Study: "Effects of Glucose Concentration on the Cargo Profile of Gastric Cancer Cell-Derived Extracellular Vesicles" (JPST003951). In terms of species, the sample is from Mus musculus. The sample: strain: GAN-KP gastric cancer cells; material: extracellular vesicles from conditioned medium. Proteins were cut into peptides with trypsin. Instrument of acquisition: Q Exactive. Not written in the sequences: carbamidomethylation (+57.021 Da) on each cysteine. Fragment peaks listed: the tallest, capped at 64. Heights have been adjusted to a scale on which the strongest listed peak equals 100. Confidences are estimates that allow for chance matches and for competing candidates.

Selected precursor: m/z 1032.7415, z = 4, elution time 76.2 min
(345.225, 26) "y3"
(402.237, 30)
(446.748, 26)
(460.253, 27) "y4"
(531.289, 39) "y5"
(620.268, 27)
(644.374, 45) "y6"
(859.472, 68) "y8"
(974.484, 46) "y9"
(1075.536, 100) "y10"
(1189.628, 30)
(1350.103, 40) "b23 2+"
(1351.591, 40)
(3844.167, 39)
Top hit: CTDKGVESVFDIMEMEDEERNALLQLTDSQIADVAR - toss-up
Neutral mass: 4126.937 Da